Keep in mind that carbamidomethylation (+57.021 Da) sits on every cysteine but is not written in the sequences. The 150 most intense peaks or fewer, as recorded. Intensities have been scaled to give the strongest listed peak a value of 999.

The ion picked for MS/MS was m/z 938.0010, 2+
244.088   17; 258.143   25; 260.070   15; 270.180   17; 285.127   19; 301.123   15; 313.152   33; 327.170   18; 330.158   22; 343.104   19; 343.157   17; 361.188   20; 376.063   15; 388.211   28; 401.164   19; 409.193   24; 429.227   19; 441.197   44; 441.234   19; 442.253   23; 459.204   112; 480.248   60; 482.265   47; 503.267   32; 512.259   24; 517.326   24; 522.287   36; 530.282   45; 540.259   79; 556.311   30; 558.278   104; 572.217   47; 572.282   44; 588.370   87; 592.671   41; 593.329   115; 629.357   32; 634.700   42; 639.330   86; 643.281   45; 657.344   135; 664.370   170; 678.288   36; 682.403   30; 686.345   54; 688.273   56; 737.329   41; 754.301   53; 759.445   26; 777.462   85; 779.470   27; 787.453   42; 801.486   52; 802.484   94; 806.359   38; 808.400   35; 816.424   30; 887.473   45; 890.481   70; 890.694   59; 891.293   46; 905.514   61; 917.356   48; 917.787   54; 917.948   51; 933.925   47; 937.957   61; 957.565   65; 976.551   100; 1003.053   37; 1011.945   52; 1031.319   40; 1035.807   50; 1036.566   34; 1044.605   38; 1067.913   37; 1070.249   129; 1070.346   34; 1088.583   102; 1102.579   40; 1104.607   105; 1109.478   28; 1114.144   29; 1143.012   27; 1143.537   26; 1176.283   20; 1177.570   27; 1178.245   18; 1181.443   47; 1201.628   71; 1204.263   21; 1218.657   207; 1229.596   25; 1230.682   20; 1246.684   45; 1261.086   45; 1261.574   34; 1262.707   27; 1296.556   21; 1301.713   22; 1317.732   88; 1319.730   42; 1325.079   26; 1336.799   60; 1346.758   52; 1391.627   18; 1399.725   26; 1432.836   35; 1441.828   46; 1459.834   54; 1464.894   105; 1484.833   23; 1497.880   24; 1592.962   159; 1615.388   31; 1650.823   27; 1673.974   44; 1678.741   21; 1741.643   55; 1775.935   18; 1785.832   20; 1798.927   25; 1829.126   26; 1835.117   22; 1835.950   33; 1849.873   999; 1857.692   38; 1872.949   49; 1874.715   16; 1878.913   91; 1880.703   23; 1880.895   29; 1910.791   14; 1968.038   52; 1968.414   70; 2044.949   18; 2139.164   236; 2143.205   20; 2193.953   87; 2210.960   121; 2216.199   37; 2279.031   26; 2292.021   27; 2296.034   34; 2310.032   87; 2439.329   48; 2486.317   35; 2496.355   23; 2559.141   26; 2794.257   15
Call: ESLEVVNQAQLALSFAR
Confidence: 99%
Calculated mass: 1873.9898 Da
Error: -1.2 ppm
Intensity explained: 21%
Taxon: Mus musculus
Neutral mass: 1873.987 Da
Order taken from the database: E1-L3, S14-R17
What each peak is: 330.158: b(3), 441.197: b(4)-H2O, 459.204: b(4), 480.248: y(4), 530.282: a(5), 540.259: b(5)-H2O, 558.278: b(5), 593.329: y(5), 639.330: b(6)-H2O, 657.344: b(6), 664.370: y(6), 759.445: y(7)-H2O, 777.462: y(7), 905.514: y(8), 976.551: y(9), 1104.607: y(10), 1201.628: y(11)-NH3, 1218.657: y(11), 1317.732: y(12)

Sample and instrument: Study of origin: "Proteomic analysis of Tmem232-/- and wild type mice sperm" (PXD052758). This one is from Mus musculus. The sample: material: sperm from caudal epididymis; time: 8 weeks old; multiplexed genotypes: Tmem232 knockout and wild type. The protease used was trypsin. Recorded on timsTOF Pro. Where isotope peaks gave a fragment's charge, it was converted to its singly charged m/z.